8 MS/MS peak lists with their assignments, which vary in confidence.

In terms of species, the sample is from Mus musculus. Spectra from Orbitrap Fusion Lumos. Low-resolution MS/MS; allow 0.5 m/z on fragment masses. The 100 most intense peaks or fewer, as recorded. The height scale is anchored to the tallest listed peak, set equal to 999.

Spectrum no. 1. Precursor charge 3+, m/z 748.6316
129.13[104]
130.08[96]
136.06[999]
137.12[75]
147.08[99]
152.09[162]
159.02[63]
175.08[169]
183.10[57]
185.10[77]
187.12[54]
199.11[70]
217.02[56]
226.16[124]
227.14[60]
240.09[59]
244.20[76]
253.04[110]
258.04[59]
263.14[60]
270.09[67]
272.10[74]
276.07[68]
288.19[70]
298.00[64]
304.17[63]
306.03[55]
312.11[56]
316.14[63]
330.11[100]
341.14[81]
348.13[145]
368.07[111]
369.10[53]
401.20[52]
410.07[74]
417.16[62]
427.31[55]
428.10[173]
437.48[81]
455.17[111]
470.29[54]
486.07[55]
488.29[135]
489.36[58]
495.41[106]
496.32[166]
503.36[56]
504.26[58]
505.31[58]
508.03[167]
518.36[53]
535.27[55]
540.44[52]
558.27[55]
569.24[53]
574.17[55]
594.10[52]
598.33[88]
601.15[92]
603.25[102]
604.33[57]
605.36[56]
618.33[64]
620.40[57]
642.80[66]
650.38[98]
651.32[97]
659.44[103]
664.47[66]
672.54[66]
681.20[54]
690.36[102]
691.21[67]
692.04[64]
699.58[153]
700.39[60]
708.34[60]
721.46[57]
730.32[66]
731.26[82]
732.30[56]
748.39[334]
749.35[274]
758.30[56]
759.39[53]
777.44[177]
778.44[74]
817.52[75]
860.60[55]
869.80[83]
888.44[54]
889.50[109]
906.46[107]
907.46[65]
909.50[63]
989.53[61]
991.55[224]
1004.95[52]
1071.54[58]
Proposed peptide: DHDSPENGGDS(+79.97)FESSDSLLR
Confidence: 0.90
Competing matches: DHDS(+79.97)PENGGDSFESSDSLLR 0.05
The fragments leave the site open.
Modified residues: phosphorylation on S11; Chemical formula: C87H131N26O42P; Monoisotopic mass: 2242.8652 Da; Explained intensity: 20%
Matched peaks (best match): 777.44 -> y7, 175.08 -> y1, 488.29 -> y4, 368.07 -> b3, 455.17 -> b4, 253.04 -> b2, 906.46 -> y8, 659.44 -> y11-H2O++, 603.25 -> y5, 690.36 -> y6, 869.80 -> b16-H2O++, 341.14 -> b6++, 778.44 -> y7 13C, 288.19 -> y2, 907.46 -> y8 13C, 489.36 -> y4 13C, 681.20 -> b6, 888.44 -> y8-H2O, 470.29 -> y4-H2O, 401.20 -> y3

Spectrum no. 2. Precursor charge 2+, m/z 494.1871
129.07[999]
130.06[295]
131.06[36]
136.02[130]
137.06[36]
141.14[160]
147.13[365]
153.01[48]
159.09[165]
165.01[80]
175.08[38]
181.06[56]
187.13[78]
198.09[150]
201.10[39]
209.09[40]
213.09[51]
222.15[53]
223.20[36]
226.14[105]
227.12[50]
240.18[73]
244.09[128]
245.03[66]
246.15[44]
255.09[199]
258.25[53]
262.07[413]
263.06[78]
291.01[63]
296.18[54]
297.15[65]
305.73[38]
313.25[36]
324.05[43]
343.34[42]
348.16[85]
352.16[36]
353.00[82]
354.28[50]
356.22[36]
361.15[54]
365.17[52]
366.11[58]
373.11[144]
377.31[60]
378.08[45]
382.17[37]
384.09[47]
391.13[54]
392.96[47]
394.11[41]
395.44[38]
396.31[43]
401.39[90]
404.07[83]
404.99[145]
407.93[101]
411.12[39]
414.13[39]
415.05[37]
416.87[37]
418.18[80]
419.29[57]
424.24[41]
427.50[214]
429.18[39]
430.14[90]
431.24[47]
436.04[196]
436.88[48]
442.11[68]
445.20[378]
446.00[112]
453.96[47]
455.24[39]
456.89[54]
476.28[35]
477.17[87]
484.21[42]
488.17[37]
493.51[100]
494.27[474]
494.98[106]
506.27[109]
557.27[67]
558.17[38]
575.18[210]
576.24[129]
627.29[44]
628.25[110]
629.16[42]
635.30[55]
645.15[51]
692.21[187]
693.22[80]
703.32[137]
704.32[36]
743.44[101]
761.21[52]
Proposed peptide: GEKS(+79.97)DEDK
Confidence: 0.99
Modified residues: phosphorylation on S4; Chemical formula: C35H59N10O21P; Monoisotopic mass: 986.3594 Da; Explained intensity: 38%
Matched peaks: 129.07 -> y1-H2O, 262.07 -> y2, 445.20 -> p-H3PO4++, 147.13 -> y1, 575.18 -> y5-H3PO4, 159.09 -> a2, 373.11 -> y3-H2O, 703.32 -> y6-H3PO4, 244.09 -> y2-H2O, 628.25 -> b6-H3PO4, 506.27 -> y4, 743.44 -> b7-H3PO4, 401.39 -> y6++, 187.13 -> b2, 297.15 -> b3-H2O, 391.13 -> y3, 384.09 -> b4-H3PO4, 629.16 -> b6-H3PO4 13C, 488.17 -> y4-H2O, 704.32 -> y6-H3PO4 13C

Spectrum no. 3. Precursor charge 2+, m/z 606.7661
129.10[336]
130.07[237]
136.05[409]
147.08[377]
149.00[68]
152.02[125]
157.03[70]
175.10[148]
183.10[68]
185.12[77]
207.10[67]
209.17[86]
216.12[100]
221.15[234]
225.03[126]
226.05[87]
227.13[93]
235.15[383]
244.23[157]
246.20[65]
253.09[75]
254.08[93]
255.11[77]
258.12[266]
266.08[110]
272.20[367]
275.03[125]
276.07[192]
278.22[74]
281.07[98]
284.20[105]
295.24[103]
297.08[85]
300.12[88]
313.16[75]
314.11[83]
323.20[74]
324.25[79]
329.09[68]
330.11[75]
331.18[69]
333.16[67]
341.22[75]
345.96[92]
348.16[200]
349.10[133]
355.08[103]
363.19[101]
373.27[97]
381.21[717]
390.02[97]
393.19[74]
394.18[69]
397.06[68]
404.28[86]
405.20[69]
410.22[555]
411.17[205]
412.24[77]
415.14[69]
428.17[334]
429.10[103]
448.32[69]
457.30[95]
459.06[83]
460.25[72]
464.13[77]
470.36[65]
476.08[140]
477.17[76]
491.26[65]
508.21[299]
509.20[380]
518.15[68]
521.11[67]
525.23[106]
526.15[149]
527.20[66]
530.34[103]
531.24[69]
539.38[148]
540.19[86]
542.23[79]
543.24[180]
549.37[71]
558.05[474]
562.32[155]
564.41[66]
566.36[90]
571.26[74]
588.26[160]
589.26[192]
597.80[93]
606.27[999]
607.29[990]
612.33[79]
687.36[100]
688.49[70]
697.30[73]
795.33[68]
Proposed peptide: RSS(+79.97)DPSLNEK
Confidence: 0.55
Competing matches: RS(+79.97)SDPSLNEK 0.40
The fragments leave the site open.
Matched peaks (best match): 558.05 -> p-H3PO4++, 509.20 -> b4-NH3, 147.08 -> y1, 129.10 -> a1, 428.17 -> b4-H3PO4, 508.21 -> b4-H2O, 411.17 -> b3, 276.07 -> y2, 526.15 -> b4, 525.23 -> b5-H3PO4, 429.10 -> b4-H3PO4 13C, 216.12 -> a2, 687.36 -> y6, 227.13 -> b2-NH3, 597.80 -> p-H2O++, 612.33 -> b6-H3PO4, 412.24 -> b3 13C, 313.16 -> b3-H3PO4, 527.20 -> b4 13C

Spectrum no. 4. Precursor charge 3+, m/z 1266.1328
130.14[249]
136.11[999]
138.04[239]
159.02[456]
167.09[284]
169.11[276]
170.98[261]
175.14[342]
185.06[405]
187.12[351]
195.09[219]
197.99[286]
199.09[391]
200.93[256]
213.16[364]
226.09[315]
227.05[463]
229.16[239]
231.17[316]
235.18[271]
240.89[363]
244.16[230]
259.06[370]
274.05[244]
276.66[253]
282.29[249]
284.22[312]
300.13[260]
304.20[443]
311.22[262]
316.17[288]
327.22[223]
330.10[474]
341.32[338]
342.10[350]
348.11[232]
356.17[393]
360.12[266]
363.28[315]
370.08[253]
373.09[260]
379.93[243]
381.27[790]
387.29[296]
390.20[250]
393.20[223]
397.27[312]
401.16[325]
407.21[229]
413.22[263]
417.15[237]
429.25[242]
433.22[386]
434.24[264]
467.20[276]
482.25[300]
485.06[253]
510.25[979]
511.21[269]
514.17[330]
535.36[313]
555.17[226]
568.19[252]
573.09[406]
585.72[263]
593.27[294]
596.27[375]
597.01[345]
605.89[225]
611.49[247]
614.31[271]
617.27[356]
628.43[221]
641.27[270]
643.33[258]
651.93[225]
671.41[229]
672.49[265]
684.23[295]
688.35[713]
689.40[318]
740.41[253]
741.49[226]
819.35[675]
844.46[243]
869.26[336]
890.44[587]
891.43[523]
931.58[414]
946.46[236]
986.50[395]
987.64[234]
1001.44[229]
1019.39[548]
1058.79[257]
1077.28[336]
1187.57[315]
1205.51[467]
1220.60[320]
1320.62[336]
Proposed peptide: no reliable match

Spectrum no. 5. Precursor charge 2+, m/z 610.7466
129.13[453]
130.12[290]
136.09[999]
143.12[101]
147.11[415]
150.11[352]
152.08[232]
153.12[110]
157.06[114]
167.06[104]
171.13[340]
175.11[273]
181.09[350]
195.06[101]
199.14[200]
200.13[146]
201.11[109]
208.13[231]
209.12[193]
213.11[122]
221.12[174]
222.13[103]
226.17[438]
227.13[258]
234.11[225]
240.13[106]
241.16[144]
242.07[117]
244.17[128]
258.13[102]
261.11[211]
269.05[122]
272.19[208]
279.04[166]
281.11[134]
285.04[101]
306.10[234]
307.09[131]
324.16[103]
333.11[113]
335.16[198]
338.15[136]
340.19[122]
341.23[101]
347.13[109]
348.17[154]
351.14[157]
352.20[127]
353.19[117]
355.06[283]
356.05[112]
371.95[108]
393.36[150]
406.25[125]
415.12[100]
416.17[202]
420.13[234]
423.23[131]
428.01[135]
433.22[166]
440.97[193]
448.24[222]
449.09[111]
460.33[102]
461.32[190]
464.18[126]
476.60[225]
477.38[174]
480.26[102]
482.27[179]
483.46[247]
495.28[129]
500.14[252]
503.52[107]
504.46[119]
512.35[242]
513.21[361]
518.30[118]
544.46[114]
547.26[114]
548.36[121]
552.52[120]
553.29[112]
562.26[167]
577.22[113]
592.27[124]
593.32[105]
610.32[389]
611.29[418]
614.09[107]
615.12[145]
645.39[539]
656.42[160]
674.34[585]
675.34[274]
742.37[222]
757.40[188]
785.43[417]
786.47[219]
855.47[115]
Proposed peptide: ST(+79.97)PT(+79.97)PELTSK
Confidence: 0.65
Competing matches: S(+79.97)TPT(+79.97)PELTSK 0.30
The fragments leave the site open.
Matched peaks (best match): 674.34 -> y6, 129.13 -> y1-H2O, 147.11 -> y1, 171.13 -> b2-H3PO4, 675.34 -> y6 13C, 234.11 -> y2, 448.24 -> y4, 335.16 -> y3, 757.40 -> y7-H3PO4, 348.17 -> b3-H2O, 241.16 -> a2, 338.15 -> a3, 269.05 -> b2, 855.47 -> y7, 547.26 -> b4, 577.22 -> y5

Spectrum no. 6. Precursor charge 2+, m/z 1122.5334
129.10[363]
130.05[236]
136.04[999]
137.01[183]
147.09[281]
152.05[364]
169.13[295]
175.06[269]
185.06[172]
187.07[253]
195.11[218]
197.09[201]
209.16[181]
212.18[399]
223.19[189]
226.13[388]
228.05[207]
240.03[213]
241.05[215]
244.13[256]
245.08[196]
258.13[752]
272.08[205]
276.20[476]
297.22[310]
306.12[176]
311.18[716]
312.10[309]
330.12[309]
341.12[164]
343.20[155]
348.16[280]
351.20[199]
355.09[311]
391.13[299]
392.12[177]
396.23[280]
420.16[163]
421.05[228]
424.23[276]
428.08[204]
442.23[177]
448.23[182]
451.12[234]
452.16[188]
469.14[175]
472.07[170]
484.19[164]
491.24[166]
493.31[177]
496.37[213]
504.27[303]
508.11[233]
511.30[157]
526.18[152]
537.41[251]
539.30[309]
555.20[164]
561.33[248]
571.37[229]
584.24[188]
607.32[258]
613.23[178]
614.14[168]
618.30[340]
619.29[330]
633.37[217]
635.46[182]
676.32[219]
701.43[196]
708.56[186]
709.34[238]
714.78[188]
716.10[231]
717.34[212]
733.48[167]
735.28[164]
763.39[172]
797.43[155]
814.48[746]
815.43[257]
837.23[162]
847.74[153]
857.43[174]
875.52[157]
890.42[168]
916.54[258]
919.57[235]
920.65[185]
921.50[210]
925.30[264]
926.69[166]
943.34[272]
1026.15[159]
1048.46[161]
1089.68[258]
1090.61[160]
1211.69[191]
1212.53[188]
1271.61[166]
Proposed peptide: S(+79.97)SSAPNVHINTIEPVNIDEK
Confidence: 0.75
Competing matches: SSS(+79.97)APNVHINTIEPVNIDEK 0.20
The fragments leave the site open.
Matched peaks (best match): 258.13 -> y2-H2O, 814.48 -> y7, 276.20 -> y2, 129.10 -> y1-H2O, 618.30 -> y5, 504.27 -> y4, 391.13 -> y3, 147.09 -> y1, 916.54 -> y16++, 815.43 -> y7 13C, 244.13 -> b3-H3PO4, 717.34 -> y6, 1271.61 -> y11, 875.52 -> b9-H3PO4, 797.43 -> y7-NH3, 526.18 -> b6-H3PO4

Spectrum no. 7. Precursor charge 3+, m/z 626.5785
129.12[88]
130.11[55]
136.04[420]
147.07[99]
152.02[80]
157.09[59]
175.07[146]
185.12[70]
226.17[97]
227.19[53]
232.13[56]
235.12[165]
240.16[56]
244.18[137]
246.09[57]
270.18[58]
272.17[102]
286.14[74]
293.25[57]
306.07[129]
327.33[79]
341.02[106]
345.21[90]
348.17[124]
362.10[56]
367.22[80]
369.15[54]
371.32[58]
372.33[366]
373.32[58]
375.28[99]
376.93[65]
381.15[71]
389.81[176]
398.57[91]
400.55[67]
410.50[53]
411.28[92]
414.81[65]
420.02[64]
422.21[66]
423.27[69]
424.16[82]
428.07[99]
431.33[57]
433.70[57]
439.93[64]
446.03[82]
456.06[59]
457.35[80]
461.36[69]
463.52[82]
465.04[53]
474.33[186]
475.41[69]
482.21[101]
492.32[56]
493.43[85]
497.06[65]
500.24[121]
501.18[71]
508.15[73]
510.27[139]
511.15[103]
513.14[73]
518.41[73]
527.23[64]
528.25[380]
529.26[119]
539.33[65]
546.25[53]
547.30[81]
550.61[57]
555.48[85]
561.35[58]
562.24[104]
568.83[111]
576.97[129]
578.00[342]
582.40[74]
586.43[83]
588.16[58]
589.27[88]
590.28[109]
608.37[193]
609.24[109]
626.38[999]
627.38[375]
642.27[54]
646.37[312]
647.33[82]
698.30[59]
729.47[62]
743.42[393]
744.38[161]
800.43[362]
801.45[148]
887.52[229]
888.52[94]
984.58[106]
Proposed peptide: HPSHST(+79.97)S(+79.97)PSGPGDEVAR
Confidence: 0.45
Competing matches: HPS(+79.97)HSTS(+79.97)PSGPGDEVAR 0.35; HPSHS(+79.97)TS(+79.97)PSGPGDEVAR 0.15
The fragments leave the site open.
Matched peaks (best match): 743.42 -> y7, 528.25 -> b5-H2O, 372.33 -> y7++, 800.43 -> y8, 646.37 -> y6, 887.52 -> y9, 474.33 -> y4, 235.12 -> b2, 744.38 -> y7 13C, 801.45 -> y8 13C, 175.07 -> y1, 529.26 -> b5-H2O 13C, 984.58 -> y10, 888.52 -> y9 13C, 345.21 -> y3, 589.27 -> y5, 647.33 -> y6 13C, 475.41 -> y4 13C, 546.25 -> b5

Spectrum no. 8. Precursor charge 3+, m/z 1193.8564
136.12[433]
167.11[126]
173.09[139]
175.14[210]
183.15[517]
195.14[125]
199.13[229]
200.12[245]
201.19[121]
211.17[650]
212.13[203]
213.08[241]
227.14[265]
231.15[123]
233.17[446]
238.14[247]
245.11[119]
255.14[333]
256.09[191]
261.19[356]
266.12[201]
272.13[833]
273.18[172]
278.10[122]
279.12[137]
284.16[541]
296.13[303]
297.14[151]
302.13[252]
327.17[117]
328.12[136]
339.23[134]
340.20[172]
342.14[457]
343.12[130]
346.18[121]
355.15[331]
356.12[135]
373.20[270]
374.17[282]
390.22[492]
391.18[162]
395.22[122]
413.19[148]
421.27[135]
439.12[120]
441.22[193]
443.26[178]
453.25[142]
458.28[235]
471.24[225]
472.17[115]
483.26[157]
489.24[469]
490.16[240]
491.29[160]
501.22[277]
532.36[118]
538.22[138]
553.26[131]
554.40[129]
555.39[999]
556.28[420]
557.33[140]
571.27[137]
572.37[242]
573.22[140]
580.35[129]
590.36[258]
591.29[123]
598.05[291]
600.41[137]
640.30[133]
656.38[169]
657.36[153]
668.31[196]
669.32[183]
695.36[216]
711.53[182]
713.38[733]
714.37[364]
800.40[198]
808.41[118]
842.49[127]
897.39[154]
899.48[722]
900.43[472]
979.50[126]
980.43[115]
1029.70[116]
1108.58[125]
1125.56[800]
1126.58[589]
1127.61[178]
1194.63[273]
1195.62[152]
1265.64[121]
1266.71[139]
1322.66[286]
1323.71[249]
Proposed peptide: ETAAQPLPLYDTPYEPEDEGAS(+79.97)PEGEGTPWPR
Confidence: 0.90
Modified residues: phosphorylation on S22; Chemical formula: C155H224N37O59P; Monoisotopic mass: 3578.5403 Da; Explained intensity: 44%
Matched peaks: 555.39 -> y4, 272.13 -> y2, 1125.56 -> y10, 713.38 -> y6, 899.48 -> y8, 1126.58 -> y10 13C, 284.16 -> b3-H2O, 900.43 -> y8 13C, 136.12 -> imm(Y), 556.28 -> y4 13C, 714.37 -> y6 13C, 255.14 -> y2-NH3, 355.15 -> b4-H2O, 1322.66 -> y13-H3PO4, 501.22 -> b5, 373.20 -> b4, 302.13 -> b3, 1323.71 -> y13-H3PO4 13C, 213.08 -> b2-H2O, 458.28 -> y3, 695.36 -> y6-H2O, 175.14 -> y1, 441.22 -> y3-NH3, 656.38 -> y5, 483.26 -> b5-H2O, 897.39 -> y16++, 842.49 -> y7, 231.15 -> b2, 1265.64 -> y12-H3PO4, 808.41 -> b8